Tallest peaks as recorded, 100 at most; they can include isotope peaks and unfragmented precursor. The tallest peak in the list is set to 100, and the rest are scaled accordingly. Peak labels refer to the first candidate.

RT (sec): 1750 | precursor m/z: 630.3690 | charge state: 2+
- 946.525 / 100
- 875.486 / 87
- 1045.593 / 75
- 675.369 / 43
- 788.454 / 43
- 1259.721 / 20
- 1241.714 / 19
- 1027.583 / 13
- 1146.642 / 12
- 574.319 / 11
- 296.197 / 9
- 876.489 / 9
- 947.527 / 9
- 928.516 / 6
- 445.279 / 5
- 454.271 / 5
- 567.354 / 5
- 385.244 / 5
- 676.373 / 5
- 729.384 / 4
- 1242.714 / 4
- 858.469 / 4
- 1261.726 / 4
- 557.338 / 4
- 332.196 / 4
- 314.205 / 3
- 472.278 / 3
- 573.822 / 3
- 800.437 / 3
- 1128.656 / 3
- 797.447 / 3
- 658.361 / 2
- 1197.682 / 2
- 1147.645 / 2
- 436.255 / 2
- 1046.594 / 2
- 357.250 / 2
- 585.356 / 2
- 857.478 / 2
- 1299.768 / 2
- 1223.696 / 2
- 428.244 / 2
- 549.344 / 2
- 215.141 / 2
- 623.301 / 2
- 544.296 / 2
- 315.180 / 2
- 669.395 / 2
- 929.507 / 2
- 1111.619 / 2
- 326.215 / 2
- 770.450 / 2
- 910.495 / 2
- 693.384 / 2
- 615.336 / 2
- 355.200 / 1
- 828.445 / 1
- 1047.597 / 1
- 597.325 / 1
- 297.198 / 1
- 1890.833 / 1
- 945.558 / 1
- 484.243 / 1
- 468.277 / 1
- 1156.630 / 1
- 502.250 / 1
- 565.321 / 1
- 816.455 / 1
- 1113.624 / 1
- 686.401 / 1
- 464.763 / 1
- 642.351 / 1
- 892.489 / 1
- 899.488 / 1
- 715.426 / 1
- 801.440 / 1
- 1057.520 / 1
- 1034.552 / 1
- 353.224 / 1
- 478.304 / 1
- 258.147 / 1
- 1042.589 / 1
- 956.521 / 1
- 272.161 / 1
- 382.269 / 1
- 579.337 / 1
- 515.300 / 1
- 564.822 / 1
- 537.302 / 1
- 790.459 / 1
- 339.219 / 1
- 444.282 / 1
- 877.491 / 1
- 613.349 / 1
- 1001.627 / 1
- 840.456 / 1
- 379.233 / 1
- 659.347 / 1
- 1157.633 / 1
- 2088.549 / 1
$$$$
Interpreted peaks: b2+ = 215.141, internal VAS = 258.147, internal TVA = 272.161, b3-H2O+ = 296.197, b3-H2O+ 13C = 297.198, b3+ = 314.205, y3+ = 332.196, a4+ = 357.250, b4+ = 385.244, y4-NH3+ = 428.244, a5+ = 444.282, y4+ = 445.279, b5-H2O+ = 454.271, y9-H2O++ = 464.763, b5+ = 472.278, y11-H2O++ = 564.822, y11-NH3++ = 565.321, b6-H2O+ = 567.354, y11++ = 573.822, y5+ = 574.319, b6+ = 585.356, y6+ = 675.369, y6+ 13C = 676.373, b7+ = 686.401, y7-H2O+ = 770.450, y7+ = 788.454, b8-H2O+ = 797.447, y8-H2O+ = 857.478, y8-NH3+ = 858.469, y8+ = 875.486, y8+ 13C = 876.489, y8+ 13C2 = 877.491, y9-H2O+ = 928.516, y9-NH3+ = 929.507, y9+ = 946.525, y9+ 13C = 947.527, y10-H2O+ = 1027.583, b10+ = 1042.589, y10+ = 1045.593, y10+ 13C = 1046.594, y10+ 13C2 = 1047.597, b11+ = 1113.624, y11+ = 1146.642, y11+ 13C = 1147.645, precursor+ = 1259.721
Proposed peptide: LTVASLTELNAK [99%]
Modified residues: none | Mass error: +8.1 ppm | Share of listed intensity explained: 83% | Cleavages seen: 11 of 11 | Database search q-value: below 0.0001 | Order not fixed by the main ion series: none

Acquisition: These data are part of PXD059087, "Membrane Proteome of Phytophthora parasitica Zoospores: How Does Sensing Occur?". Taxonomy: Phytophthora nicotianae. Digestion: trypsin. Which instrument? timsTOF Pro.